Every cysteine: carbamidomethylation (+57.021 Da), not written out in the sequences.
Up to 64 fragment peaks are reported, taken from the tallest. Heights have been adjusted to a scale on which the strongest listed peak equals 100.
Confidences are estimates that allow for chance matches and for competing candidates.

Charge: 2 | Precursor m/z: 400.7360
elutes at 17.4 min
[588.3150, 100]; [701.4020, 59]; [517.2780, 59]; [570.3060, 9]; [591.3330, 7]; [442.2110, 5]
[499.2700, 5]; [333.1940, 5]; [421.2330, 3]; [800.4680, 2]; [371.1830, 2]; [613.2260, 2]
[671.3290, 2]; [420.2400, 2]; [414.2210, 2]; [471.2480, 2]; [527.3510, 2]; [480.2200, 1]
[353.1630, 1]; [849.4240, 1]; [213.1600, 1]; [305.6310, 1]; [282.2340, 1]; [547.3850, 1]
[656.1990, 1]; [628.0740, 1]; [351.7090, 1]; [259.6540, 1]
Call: VLAPSWK [probable]
Modifications: none
Formula: C39H61N9O9
Calculated monoisotopic mass: 799.4592 Da
Precursor error: -2.2 ppm
Bond coverage: 4 of 6
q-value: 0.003
Neutral mass: 799.457 Da
Peak annotations:
y(2): 333.1940
y(4): 517.2780
y(5): 588.3150
y(6): 701.4020
b(2): 213.1600
y(4)-H2O: 499.2700
y(5)-H2O: 570.3060
prec: 800.4680
internal APSW: 442.2110

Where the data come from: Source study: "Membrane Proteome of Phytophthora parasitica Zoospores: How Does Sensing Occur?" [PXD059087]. Sampled organism(s): Phytophthora nicotianae. Protease used: trypsin. Instrument | timsTOF Pro.